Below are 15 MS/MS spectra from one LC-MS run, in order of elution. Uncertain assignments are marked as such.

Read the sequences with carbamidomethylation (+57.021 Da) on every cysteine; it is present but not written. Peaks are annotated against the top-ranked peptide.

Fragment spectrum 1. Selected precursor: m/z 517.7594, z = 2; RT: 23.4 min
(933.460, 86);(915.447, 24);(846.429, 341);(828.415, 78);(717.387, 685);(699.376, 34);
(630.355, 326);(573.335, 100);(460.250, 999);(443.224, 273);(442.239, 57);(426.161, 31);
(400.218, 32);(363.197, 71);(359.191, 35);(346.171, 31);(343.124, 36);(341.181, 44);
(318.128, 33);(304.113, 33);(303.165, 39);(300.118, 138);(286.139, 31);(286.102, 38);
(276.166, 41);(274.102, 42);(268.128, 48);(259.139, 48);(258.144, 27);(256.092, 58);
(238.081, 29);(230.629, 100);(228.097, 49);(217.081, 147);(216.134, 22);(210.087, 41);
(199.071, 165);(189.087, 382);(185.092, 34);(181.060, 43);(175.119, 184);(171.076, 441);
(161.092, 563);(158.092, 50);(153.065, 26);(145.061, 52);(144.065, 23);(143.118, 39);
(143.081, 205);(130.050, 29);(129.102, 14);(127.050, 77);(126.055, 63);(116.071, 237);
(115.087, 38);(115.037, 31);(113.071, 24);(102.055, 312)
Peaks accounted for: {"460.25": "y4", "717.39": "y7", "161.09": "a2", "171.08": "b2-H2O", "189.09": "b2", "846.43": "y8", "630.36": "y6", "102.06": "immonium E", "443.22": "y4-NH3", "175.12": "y1", "199.07": "int. SE-H2O", "217.08": "int. SE", "300.12": "b3-H2O", "573.34": "y5", "933.46": "y9", "828.42": "y8-H2O", "127.05": "int. SG-H2O", "363.20": "y3", "256.09": "int. ESG-H2O", "442.24": "y4-H2O", "145.06": "int. SG", "158.09": "y1-NH3", "259.14": "y2-NH3", "268.13": "int. PST-H2O", "274.10": "int. ESG", "276.17": "y2", "286.10": "int. SES-H2O", "699.38": "y7-H2O", "185.09": "int. PS", "318.13": "b3", "304.11": "int. SES", "286.14": "int. PST", "346.17": "y3-NH3", "258.14": "int. SGL", "915.45": "y9-H2O"}
Candidate sequences:
1. TSESGLPSTR (99%)

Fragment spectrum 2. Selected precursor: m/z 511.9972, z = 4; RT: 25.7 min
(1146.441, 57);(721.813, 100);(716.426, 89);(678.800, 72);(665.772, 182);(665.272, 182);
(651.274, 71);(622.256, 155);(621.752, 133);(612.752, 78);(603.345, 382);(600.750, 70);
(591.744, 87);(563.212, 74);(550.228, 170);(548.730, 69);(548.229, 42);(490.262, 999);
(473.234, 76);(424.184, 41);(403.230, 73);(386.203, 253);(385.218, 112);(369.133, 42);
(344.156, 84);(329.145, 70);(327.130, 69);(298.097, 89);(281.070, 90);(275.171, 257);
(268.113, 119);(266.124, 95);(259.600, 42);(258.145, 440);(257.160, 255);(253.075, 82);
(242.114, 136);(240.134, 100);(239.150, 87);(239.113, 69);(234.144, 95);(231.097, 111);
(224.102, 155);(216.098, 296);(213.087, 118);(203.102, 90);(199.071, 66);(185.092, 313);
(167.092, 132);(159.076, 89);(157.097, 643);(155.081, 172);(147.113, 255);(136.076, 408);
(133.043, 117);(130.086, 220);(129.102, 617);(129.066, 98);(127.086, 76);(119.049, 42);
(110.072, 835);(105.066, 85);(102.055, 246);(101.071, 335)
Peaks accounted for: {"490.26": "y4", "110.07": "immonium H", "157.10": "a2", "129.10": "y1-H2O", "258.15": "y2-NH3", "603.35": "y5", "101.07": "immonium Q", "185.09": "b2", "216.10": "int. SQ", "275.17": "y2", "147.11": "y1", "257.16": "y2-H2O", "386.20": "y3-NH3", "102.06": "immonium E", "130.09": "y1-NH3", "665.27": "b12++", "665.77": "b12++ isotope", "155.08": "int. PG", "550.23": "b10++", "224.10": "b3-H2O", "242.11": "b3", "213.09": "int. ET-H2O", "133.04": "immonium C(cam)", "385.22": "y3-H2O", "231.10": "int. ET", "721.81": "b13++", "203.10": "int. ET-CO", "716.43": "y6", "591.74": "b11-H2O++", "344.16": "int. SQQ", "473.23": "y4-NH3", "127.09": "int. PG-CO", "403.23": "y3", "600.75": "b11++", "329.15": "b4"}
Candidate sequences:
1. SPGSTCKDHETELLSQQK (99%)

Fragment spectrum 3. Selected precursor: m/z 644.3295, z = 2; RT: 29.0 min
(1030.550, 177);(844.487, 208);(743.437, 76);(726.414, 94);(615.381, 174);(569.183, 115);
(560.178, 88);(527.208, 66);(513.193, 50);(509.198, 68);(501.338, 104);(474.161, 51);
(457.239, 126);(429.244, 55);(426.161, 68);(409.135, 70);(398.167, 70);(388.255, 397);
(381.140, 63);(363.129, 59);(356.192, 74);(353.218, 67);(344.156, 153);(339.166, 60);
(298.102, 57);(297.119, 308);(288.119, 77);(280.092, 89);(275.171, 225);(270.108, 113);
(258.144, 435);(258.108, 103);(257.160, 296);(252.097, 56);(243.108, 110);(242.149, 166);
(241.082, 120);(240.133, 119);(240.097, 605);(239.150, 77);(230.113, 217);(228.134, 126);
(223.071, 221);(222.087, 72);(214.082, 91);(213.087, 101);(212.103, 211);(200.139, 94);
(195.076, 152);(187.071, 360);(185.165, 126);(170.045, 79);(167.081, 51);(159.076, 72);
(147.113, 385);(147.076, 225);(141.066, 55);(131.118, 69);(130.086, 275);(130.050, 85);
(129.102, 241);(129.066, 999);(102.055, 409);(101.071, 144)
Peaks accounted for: {"240.10": "b2-H2O", "258.14": "y2-NH3", "102.06": "a1", "388.26": "y3", "147.11": "y1", "187.07": "int. GE", "297.12": "b3-H2O", "257.16": "y2-H2O", "130.09": "y1-NH3", "129.10": "y1-H2O", "275.17": "y2", "230.11": "a2", "844.49": "y7", "1030.55": "y9", "615.38": "y5", "242.15": "int. LQ", "344.16": "int. TQN", "101.07": "immonium Q", "457.24": "int. TQNI", "228.13": "int. NI", "241.08": "b2-NH3", "270.11": "int. GET-H2O", "243.11": "int. QN", "501.34": "y4", "258.11": "b2", "726.41": "y6-NH3", "200.14": "int. NI-CO", "288.12": "int. GET", "743.44": "y6", "356.19": "int. QNI", "159.08": "int. GE-CO", "426.16": "b4-H2O", "527.21": "b5-H2O", "298.10": "b3-NH3"}
Candidate sequences:
1. EQGETQNILQK (99%)

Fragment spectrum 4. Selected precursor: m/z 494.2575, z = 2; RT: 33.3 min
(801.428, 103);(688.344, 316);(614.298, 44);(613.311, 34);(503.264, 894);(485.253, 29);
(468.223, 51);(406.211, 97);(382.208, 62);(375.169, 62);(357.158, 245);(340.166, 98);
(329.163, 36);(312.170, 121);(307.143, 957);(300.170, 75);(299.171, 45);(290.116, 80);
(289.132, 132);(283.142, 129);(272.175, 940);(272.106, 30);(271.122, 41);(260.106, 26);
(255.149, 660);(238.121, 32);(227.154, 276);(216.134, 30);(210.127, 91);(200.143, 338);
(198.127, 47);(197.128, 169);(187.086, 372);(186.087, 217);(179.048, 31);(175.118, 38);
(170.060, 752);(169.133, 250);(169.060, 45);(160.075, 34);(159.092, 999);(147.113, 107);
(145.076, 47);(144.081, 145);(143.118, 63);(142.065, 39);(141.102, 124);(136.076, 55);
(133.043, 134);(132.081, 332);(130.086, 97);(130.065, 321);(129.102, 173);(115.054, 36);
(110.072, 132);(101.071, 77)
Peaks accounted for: {"159.09": "immonium W", "307.14": "y2", "272.18": "a2", "503.26": "y4", "688.34": "y6", "169.13": "int. PV-CO", "357.16": "int. PVC", "186.09": "int. GQ", "129.10": "y1-H2O", "197.13": "int. PV", "133.04": "immonium C(cam)", "289.13": "y2-H2O", "283.14": "int. GQP", "147.11": "y1", "801.43": "y7", "406.21": "y3", "130.09": "y1-NH3", "290.12": "y2-NH3", "101.07": "immonium Q", "300.17": "b2", "382.21": "int. GQPV", "468.22": "b4-NH3", "299.17": "int. IGQ", "614.30": "y5-NH3", "485.25": "b4", "260.11": "int. VC"}
Candidate sequences:
1. WIGQPVCK (99%)

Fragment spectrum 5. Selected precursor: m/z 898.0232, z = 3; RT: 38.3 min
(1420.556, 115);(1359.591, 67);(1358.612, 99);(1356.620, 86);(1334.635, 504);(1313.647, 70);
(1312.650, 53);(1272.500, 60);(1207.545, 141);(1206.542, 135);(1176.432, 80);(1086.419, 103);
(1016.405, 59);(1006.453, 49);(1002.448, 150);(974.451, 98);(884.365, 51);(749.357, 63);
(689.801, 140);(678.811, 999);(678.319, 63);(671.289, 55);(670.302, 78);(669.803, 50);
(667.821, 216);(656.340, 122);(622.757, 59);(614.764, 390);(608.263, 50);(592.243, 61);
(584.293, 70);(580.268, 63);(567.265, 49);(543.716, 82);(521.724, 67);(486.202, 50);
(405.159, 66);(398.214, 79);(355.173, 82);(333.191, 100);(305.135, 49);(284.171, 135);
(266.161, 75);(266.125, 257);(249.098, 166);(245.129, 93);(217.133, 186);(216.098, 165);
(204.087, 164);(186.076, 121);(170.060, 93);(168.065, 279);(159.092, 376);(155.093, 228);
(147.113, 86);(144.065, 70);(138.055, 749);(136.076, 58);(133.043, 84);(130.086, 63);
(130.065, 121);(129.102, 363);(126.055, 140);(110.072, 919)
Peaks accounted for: {"110.07": "immonium H", "159.09": "immonium W", "129.10": "y1-H2O", "266.13": "b2", "249.10": "b2-NH3", "284.17": "y2", "1420.56": "y11", "1086.42": "b9", "147.11": "y1", "133.04": "immonium C(cam)", "543.72": "b9++", "1176.43": "y9", "398.21": "y3", "266.16": "y2-H2O", "584.29": "y4", "405.16": "int. PFC", "130.09": "y1-NH3", "1272.50": "b10", "1016.41": "y8", "884.37": "b7", "486.20": "b8++", "567.27": "y4-NH3"}
Candidate sequences:
1. HQSQCKDSDWPFCSDDDWNHK (99%)

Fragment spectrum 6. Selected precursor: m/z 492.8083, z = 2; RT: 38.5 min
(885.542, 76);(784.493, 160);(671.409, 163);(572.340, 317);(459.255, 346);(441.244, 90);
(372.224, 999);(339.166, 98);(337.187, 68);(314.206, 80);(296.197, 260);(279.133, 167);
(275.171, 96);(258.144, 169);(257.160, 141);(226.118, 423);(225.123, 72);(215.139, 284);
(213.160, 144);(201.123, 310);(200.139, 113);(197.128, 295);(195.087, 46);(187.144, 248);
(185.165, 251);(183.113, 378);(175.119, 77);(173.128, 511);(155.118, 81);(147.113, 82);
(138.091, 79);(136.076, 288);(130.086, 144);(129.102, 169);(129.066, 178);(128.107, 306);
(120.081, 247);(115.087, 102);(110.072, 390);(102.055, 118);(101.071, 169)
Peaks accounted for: {"372.22": "y3", "173.13": "a2", "226.12": "int. PQ", "183.11": "b2-H2O", "459.26": "y4", "572.34": "y5", "201.12": "b2", "197.13": "int. TL-H2O", "215.14": "int. TL", "296.20": "b3-H2O", "185.17": "int. LV-CO", "187.14": "int. TL-CO", "258.14": "y2-NH3", "101.07": "immonium Q", "129.10": "y1-H2O", "671.41": "y6", "784.49": "y7", "130.09": "y1-NH3", "213.16": "int. LV", "257.16": "y2-H2O", "275.17": "y2", "441.24": "y4-H2O", "147.11": "y1", "314.21": "b3", "885.54": "y8"}
Candidate sequences:
1. VTLVLSPQK (99%)

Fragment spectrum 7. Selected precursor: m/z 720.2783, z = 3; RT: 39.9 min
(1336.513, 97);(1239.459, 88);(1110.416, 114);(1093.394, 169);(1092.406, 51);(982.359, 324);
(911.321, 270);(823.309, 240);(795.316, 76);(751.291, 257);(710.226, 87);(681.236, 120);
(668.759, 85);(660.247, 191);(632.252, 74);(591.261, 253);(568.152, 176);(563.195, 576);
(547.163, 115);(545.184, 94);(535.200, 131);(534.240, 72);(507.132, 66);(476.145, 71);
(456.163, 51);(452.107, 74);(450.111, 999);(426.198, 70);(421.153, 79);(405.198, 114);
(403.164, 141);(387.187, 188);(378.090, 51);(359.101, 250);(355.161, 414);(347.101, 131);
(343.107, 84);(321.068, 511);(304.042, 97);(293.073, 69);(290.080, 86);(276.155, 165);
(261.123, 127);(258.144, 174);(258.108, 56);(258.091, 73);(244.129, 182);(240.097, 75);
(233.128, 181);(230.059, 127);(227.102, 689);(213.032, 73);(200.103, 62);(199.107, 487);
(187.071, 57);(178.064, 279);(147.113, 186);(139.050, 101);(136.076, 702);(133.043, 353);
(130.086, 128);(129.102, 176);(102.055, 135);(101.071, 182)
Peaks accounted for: {"450.11": "b3", "136.08": "immonium Y", "227.10": "int. PE", "563.20": "b4", "321.07": "b2", "199.11": "int. PE-CO", "355.16": "int. PEQ", "133.04": "a1", "982.36": "y8", "911.32": "y7", "751.29": "y6", "591.26": "y5", "823.31": "b6", "660.25": "b5", "387.19": "y3-H2O", "147.11": "y1", "101.07": "immonium Q", "233.13": "int. PY-CO", "129.10": "y1-H2O", "258.14": "y2-H2O", "1093.39": "y9-NH3", "276.16": "y2", "403.16": "int. CEL", "102.06": "immonium E", "535.20": "a4", "347.10": "int. CGE", "130.09": "y1-NH3", "261.12": "int. PY", "405.20": "y3", "1110.42": "y9", "1336.51": "y11", "545.18": "b4-H2O", "1239.46": "y10", "290.08": "int. CE", "668.76": "y11++", "795.32": "a6", "240.10": "int. EQ-H2O", "632.25": "a5", "534.24": "y4", "476.15": "int. CGEE", "426.20": "int. PEQA", "293.07": "a2", "507.13": "int. CCGE", "200.10": "int. QA", "187.07": "int. GE", "258.11": "int. EQ", "378.09": "int. CCG", "456.16": "y7++", "1092.41": "y9-H2O"}
Candidate sequences:
1. CCELPYPEQACCGEEEK (99%)

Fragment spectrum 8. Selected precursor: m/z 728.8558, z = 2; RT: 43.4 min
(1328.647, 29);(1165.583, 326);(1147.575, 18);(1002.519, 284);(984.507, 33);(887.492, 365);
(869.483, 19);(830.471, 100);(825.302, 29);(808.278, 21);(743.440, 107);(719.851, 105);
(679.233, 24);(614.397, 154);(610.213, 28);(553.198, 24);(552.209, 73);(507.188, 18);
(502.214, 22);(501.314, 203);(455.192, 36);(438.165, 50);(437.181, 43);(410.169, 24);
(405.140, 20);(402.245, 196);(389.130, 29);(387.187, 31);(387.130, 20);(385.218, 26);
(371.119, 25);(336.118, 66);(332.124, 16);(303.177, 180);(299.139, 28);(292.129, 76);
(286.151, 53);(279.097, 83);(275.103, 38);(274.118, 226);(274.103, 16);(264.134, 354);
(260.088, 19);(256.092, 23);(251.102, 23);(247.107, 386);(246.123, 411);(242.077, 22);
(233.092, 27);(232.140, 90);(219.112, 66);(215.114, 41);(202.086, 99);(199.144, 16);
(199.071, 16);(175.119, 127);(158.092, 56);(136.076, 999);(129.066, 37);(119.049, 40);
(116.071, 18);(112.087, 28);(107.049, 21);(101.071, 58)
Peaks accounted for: {"136.08": "immonium Y", "887.49": "y9", "264.13": "a2", "1165.58": "y11", "1002.52": "y10", "274.12": "b2-H2O", "501.31": "y5", "402.25": "y4", "303.18": "y3", "614.40": "y6", "175.12": "y1", "743.44": "y7", "719.85": "prec-H2O++", "830.47": "y8", "232.14": "y2", "279.10": "int. YD", "292.13": "b2", "552.21": "b4-H2O", "336.12": "int. YDG", "101.07": "a1", "158.09": "y1-NH3", "286.15": "y3-NH3", "438.17": "b3-NH3", "437.18": "b3-H2O", "215.11": "y2-NH3", "275.10": "b2-NH3", "129.07": "int. AG", "455.19": "b3", "984.51": "y10-H2O", "387.19": "int. GSEI", "825.30": "b7-H2O", "1328.65": "y12", "389.13": "int. DGSE", "610.21": "b5-NH3", "112.09": "immonium R-NH3", "385.22": "y4-NH3", "553.20": "b4-NH3", "256.09": "int. GSE-H2O", "251.10": "int. YD-CO", "242.08": "int. DGS-H2O", "869.48": "y9-H2O", "260.09": "int. DGS", "1147.58": "y11-H2O", "199.14": "int. VV", "274.10": "int. GSE"}
Candidate sequences:
1. QYYDGSEIVVAGR (99%)

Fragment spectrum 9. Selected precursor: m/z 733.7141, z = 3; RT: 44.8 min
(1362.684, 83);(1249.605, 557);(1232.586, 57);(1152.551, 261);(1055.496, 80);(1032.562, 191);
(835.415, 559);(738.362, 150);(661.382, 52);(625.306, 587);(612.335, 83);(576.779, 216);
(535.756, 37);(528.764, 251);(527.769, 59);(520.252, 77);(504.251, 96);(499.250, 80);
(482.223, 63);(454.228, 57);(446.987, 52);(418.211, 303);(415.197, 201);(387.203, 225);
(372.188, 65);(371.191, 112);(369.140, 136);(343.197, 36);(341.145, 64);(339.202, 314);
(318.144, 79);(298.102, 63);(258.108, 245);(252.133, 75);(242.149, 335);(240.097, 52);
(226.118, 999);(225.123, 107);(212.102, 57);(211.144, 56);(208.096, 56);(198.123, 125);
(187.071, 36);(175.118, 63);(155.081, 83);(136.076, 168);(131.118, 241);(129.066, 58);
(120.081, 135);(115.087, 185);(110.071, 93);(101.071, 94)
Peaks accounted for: {"226.12": "int. PQ", "625.31": "y12++", "835.42": "y8", "1249.61": "y12", "242.15": "b2", "339.20": "int. LPQ", "418.21": "y8++", "1152.55": "y11", "258.11": "int. QE", "576.78": "y11++", "415.20": "int. PPGY", "136.08": "immonium Y", "738.36": "y7", "198.12": "int. PQ-CO", "371.19": "b3", "225.12": "b2-NH3", "504.25": "y5", "101.07": "immonium Q", "110.07": "immonium H", "612.34": "b6", "1362.68": "y13", "155.08": "int. PG", "1055.50": "y10", "499.25": "b5", "318.14": "int. PGY", "252.13": "int. PPG", "175.12": "y1", "482.22": "b5-NH3", "129.07": "int. GA", "1232.59": "y12-NH3", "211.14": "int. LP", "240.10": "int. QE-H2O", "187.07": "int. EG", "343.20": "a3"}
Candidate sequences:
1. LQEGALPQLPPGYPPHSGANR (99%)

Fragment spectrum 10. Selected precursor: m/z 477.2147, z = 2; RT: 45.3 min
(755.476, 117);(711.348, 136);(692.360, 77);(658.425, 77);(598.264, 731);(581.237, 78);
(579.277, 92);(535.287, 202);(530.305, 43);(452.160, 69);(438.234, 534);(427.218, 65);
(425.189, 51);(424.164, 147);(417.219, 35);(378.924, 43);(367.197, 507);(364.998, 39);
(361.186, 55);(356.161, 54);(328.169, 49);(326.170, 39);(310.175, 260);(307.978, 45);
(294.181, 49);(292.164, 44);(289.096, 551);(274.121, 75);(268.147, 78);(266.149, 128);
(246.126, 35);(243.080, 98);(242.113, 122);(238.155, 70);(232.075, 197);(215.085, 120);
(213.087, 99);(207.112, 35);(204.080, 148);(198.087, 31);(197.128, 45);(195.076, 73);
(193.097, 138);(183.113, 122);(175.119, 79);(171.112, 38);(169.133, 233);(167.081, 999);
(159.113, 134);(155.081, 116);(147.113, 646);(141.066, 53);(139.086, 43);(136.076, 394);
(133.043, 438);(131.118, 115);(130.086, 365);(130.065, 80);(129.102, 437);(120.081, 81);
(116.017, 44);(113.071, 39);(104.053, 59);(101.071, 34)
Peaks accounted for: {"598.26": "y5", "147.11": "y1", "289.10": "int. CAG", "438.23": "y4", "367.20": "y3", "133.04": "immonium C(cam)", "129.10": "y1-H2O", "136.08": "immonium Y", "130.09": "y1-NH3", "310.18": "y2", "711.35": "y6", "215.09": "a2", "243.08": "b2", "581.24": "y5-NH3", "452.16": "int. CAGY", "104.05": "immonium M", "356.16": "b3", "328.17": "a3", "292.16": "y2-H2O", "101.07": "immonium Q"}
Candidate sequences:
1. (-17.03)-QMICAGYK (99%)

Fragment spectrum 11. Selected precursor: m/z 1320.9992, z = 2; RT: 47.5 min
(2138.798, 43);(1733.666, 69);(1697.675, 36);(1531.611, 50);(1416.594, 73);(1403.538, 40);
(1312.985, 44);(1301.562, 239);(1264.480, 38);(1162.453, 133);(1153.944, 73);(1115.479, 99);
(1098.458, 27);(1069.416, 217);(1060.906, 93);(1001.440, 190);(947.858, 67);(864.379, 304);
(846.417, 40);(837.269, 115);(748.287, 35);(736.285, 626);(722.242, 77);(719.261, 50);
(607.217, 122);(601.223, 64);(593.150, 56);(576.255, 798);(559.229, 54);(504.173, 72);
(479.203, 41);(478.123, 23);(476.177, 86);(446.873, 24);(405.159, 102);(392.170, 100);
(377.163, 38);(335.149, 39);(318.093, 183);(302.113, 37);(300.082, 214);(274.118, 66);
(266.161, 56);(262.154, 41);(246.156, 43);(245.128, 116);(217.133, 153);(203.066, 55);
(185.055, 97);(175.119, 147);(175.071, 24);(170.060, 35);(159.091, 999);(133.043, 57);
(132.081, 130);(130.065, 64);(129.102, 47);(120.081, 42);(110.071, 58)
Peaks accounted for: {"159.09": "immonium W", "576.26": "y5", "736.29": "y6", "864.38": "y7", "1301.56": "y10", "1069.42": "y17++", "300.08": "b3-H2O", "1001.44": "y8", "318.09": "b3", "217.13": "int. PF-CO", "175.12": "y1", "1162.45": "y18++", "607.22": "int. PFCSD", "245.13": "int. PF", "405.16": "int. PFC", "392.17": "y3", "1115.48": "y9", "185.06": "b2-H2O", "1060.91": "y17-NH3++", "476.18": "a4", "722.24": "int. PFCSDD", "1416.59": "y11", "504.17": "b4", "1733.67": "y14", "274.12": "int. DW-CO", "601.22": "b5", "110.07": "immonium H", "133.04": "immonium C(cam)", "266.16": "int. HK", "203.07": "b2", "559.23": "y5-NH3", "1531.61": "y12", "719.26": "y6-NH3", "120.08": "immonium F", "479.20": "y4", "335.15": "y2", "302.11": "int. DW", "748.29": "b6", "1098.46": "y9-NH3", "175.07": "a2", "478.12": "int. CSDD"}
Candidate sequences:
1. DSDWPFCSDDDWNHKCPSGCR (99%)

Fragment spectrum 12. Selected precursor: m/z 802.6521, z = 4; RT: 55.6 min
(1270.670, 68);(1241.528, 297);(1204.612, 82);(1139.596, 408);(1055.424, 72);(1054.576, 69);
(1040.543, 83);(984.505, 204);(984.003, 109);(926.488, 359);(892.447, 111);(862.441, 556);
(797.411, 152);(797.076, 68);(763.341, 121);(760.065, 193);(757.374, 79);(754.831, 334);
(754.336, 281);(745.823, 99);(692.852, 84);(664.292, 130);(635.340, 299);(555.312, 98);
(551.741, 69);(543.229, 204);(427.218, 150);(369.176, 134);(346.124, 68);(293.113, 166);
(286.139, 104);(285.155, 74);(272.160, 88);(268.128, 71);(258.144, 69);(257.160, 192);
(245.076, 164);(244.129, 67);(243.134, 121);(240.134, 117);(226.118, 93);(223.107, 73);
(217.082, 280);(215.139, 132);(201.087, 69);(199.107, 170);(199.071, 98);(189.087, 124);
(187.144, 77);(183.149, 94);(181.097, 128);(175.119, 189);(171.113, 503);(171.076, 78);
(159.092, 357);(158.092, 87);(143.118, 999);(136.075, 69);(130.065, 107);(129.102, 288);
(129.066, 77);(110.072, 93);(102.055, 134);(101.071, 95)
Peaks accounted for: {"143.12": "a2", "862.44": "y15++", "171.11": "b2", "1139.60": "y20++", "926.49": "y16++", "635.34": "y11++", "984.51": "y17++ isotope", "760.07": "y20+++", "175.12": "y1", "427.22": "int. PTID", "369.18": "b4-H2O", "102.06": "immonium E", "984.00": "y17++", "286.14": "int. DGL", "555.31": "int. PTIDK", "101.07": "immonium Q", "272.16": "b3", "158.09": "y1-NH3", "692.85": "y12++", "1040.54": "y18++", "757.37": "y13++", "1054.58": "y9", "346.12": "int. TDE"}
Candidate sequences:
1. GLTDEDGLEPTIDKPLEDSQPLEMVGPRR (90%)

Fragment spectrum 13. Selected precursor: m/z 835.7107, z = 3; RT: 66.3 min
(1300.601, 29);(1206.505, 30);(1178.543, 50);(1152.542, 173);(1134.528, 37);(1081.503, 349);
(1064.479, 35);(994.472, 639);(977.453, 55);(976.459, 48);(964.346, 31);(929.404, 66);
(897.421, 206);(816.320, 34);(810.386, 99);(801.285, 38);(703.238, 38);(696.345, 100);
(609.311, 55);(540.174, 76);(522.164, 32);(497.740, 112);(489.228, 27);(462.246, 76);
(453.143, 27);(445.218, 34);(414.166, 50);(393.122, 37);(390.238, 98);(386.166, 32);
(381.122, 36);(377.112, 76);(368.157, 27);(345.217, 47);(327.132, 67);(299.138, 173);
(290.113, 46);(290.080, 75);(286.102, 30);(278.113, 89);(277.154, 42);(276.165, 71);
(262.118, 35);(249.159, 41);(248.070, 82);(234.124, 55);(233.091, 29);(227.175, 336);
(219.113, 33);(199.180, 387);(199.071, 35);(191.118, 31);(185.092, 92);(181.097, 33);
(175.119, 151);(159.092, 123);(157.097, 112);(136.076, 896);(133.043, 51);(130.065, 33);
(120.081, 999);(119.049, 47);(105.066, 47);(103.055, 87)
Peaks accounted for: {"120.08": "immonium F", "136.08": "immonium Y", "994.47": "y8", "199.18": "a2", "1081.50": "y9", "227.18": "b2", "897.42": "y7", "299.14": "int. YY-CO", "1152.54": "y10", "175.12": "y1", "159.09": "immonium W", "497.74": "y8++", "157.10": "int. SP-CO", "696.35": "y5", "810.39": "y6", "390.24": "b3", "185.09": "int. SP", "278.11": "int. YN", "248.07": "int. SC", "377.11": "int. SCE", "540.17": "int. YSCE", "462.25": "y3", "290.08": "int. CE", "276.17": "y2", "327.13": "int. YY", "929.40": "b7", "234.12": "int. NF-CO", "977.45": "y8-NH3", "609.31": "y4", "133.04": "immonium C(cam)", "414.17": "int. YYS", "976.46": "y8-H2O", "277.15": "int. LY", "249.16": "int. LY-CO", "1134.53": "y10-H2O", "262.12": "int. NF", "1064.48": "y9-NH3", "445.22": "y3-NH3", "219.11": "int. FA", "386.17": "int. SPSN", "191.12": "int. FA-CO", "1206.51": "b9", "489.23": "y8-NH3++", "453.14": "int. CEY"}
Candidate sequences:
1. ILYYSCEYNFASPSNSFWTR (99%)

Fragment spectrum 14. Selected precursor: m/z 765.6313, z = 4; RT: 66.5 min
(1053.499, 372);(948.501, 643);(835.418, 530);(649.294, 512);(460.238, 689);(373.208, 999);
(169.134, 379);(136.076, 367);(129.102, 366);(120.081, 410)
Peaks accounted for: {"373.21": "y3", "460.24": "y4", "948.50": "y8", "835.42": "y7", "649.29": "b5", "120.08": "immonium F", "1053.50": "b9", "129.10": "y1-H2O"}
Candidate sequences:
1. FRTEDGFSLKEQLQDM(+15.99)GLIDLFSPEK (60%)

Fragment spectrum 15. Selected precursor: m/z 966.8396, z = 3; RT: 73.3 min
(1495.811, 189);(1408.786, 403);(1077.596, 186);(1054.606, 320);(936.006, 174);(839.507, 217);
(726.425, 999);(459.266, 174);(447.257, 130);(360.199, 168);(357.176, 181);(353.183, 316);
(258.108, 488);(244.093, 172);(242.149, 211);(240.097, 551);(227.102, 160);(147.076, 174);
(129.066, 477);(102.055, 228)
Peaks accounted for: {"726.43": "y8", "240.10": "b2-H2O", "258.11": "b2", "129.07": "int. AG", "1408.79": "y14", "1054.61": "y11", "353.18": "b3-H2O", "102.06": "a1", "839.51": "y9", "242.15": "int. QL", "1495.81": "y15", "1077.60": "y21++", "357.18": "int. LQD", "936.01": "y18++", "459.27": "y5", "244.09": "int. QD", "360.20": "y4", "227.10": "int. PE"}
Candidate sequences:
1. EQLQDMGLIDLFSPEKSQLPGIVAGGR (90%)

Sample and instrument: The sample material stems from Mus musculus. Conditions of this sample: strain: CD1; material: plasma; extract: heparin-bound fraction; health: normal pancreas. Digestion protease: trypsin. Instrument: Q Exactive.